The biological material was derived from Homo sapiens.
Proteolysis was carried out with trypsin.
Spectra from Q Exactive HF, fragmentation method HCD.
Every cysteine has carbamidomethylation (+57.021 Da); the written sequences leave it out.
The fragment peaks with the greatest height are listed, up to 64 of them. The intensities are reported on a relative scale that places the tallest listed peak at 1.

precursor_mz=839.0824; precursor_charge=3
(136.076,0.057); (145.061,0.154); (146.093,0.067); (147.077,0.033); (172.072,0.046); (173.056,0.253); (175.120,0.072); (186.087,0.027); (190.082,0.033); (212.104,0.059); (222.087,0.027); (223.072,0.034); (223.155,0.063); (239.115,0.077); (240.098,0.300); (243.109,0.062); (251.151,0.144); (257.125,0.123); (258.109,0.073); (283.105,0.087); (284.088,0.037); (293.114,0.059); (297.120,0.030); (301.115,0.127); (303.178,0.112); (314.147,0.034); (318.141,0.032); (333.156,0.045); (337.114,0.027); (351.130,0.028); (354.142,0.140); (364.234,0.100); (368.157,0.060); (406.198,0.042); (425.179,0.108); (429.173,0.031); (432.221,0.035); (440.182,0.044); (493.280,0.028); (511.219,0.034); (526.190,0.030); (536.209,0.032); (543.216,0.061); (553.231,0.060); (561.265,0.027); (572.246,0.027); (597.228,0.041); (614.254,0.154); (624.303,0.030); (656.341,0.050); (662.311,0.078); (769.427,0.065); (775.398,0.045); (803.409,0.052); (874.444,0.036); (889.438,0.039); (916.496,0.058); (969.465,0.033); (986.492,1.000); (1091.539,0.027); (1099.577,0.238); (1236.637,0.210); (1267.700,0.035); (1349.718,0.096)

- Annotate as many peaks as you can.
  175.120 -> y(1); 303.178 -> y(2); 432.221 -> y(3); 561.265 -> y(4); 662.311 -> y(5); 775.398 -> y(6); 889.438 -> y(7); 986.492 -> y(8); 1099.577 -> y(9); 1236.637 -> y(10); 1349.718 -> y(11); 173.056 -> b(1); 301.115 -> b(2); 429.173 -> b(3); 543.216 -> b(4); 614.254 -> b(5); 969.465 -> y(8)-NH3; 283.105 -> b(2)-H2O; 284.088 -> b(2)-NH3; 526.190 -> b(4)-NH3; 597.228 -> b(5)-NH3; 145.061 -> a(1); 186.087 -> int(NA); 212.104 -> int(PN); 223.155 -> int(LH-CO); 240.098 -> int(EQ-H2O); 243.109 -> int(QN); 251.151 -> int(LH); 257.125 -> int(QQ); 258.109 -> int(EQ); 293.114 -> int(YE); 314.147 -> int(QNA); 333.156 -> int(NAF); 364.234 -> int(ILH); 406.198 -> int(YEI); 440.182 -> int(FYE); 493.280 -> int(EILH); 511.219 -> int(AFYE); 136.076 -> imm Y

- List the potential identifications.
  [Carbamyl]-EQQNAFYEILHLPNLTEEQR (90%)

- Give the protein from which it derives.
  Immunoglobulin G-binding protein A (spa, P38507, Staphylococcus aureus), residues 277 to 296.